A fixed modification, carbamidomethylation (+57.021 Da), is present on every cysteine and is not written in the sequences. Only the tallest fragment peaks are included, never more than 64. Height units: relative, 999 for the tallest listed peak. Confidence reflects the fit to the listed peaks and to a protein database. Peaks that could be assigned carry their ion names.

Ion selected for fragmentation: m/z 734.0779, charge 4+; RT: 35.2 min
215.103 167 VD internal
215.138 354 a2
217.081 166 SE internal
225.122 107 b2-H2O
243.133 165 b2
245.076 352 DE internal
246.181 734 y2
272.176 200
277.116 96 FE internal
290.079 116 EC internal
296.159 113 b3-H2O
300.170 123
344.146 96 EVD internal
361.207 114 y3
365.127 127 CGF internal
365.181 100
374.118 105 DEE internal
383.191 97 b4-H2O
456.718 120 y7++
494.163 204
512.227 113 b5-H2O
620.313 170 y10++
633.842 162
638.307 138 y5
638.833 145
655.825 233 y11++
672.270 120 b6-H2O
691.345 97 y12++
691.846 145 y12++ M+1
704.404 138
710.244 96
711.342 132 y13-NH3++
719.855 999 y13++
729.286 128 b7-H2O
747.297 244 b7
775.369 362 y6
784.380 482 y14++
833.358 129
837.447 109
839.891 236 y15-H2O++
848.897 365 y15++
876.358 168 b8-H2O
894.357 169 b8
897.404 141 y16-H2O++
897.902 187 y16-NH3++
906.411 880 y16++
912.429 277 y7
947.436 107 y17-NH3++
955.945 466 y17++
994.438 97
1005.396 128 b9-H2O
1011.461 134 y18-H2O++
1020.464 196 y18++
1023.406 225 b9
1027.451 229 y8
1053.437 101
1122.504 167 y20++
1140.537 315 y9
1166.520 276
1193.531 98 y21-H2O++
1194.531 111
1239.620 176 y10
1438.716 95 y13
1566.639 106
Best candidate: ELASECGFEVDEEGAAVIDHHNYDVK
Match probability: 99%
Also possible: n/a
Modifications: only the fixed ones
Elemental formula: C125H185N33O47S
Monoisotopic mass: 2932.2821 Da
Error: +0.1 ppm
Intensity explained: 84%
Protein match: Dolichyl-diphosphooligosaccharide--protein glycosyltransferase 48 kDa subunit (NEZAVI_LOCUS7137, A0A9P0H8L3)
Protein positions: 120-145
Taxon: Nezara viridula

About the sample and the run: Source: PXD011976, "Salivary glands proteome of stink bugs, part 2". Species: Nezara viridula. Sample conditions: material: salivary glands; sex and stage: mature female; extract: soluble protein extract, trypsin digest. Proteolytic enzyme: trypsin. Spectra from Q Exactive Plus.